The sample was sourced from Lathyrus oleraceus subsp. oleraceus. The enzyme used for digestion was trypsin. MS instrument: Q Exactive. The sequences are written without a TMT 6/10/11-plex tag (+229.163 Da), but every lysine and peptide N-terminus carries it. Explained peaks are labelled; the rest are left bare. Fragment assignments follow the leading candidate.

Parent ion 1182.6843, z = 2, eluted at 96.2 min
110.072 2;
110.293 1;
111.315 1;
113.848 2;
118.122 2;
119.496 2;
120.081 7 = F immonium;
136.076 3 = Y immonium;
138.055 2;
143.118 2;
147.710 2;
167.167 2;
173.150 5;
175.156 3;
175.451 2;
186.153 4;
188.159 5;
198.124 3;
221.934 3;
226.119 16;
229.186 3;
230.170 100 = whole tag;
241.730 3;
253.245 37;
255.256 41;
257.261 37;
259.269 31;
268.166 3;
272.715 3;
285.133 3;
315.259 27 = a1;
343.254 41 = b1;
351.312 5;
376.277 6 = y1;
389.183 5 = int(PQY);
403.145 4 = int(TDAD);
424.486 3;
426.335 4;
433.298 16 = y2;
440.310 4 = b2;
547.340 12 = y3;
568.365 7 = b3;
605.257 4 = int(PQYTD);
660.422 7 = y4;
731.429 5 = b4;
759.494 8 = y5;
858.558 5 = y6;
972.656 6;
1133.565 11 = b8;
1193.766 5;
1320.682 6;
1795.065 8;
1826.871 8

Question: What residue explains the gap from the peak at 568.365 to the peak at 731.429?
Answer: The gap is 163.064, which matches tyrosine (Y), residue mass 163.063.

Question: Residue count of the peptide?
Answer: Number of residues: 17.

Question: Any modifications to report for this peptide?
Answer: No, there is none to report.

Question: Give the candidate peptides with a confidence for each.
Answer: {"LPQYTDADFILVVLNGK": 0.99}

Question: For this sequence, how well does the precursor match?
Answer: theoretical_mz=1182.6826; error=+1.4 ppm.

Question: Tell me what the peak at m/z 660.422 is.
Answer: The ion y4 accounts for m/z 660.422: the last 4 residues (LNGK), charge 1+.

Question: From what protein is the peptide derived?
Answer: Vicilin 47k (vc-2, D3VNE2, Pisum sativum), residues 83 to 99.

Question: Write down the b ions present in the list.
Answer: b1, b2, b3, b4 and b8.